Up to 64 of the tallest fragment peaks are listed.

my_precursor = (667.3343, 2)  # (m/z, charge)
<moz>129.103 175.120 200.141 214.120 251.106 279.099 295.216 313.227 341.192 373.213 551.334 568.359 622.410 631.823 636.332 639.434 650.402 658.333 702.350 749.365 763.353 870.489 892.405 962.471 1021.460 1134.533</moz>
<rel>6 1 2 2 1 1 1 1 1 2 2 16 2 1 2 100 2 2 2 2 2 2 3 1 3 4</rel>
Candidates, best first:
#1 AKLEEGSDELSR (confidence 90%)
PTMs: none
Chemical formula: C54H92N16O23
Calculated mass: 1332.6521 Da
Matched intensity: 12%
Bonds covered: 6 of 11
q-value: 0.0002
Protein match: methylmalonate-semialdehyde dehydrogenase (CoA acylating) (DEACI_1465, A0A8S0WF97)
Protein positions: 84-95
Organism: Acididesulfobacillus acetoxydans
Precursor neutral mass: 1332.654 Da
Order taken from the database: G6-S11
Explained peaks: y1 175.120; y7 763.353; y8 892.405; y9 1021.460; y10 1134.533; y11++ 631.823; b2 200.141; b3 313.227; b3-H2O 295.216; parent-H2O++ 658.333

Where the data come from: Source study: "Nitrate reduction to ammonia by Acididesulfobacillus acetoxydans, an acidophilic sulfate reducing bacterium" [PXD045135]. Sample species: Acididesulfobacillus acetoxydans. Experimental condition: strain: DSM 29876; material: cells; medium: anoxic basal medium with glycerol and yeast extract; time: mid-exponential phase; treatment: nitrate as electron acceptor (20 mM nitrate). The proteins underwent trypsin digestion. Spectra were acquired by HCD fragmentation; the instrument was Orbitrap Exploris 480.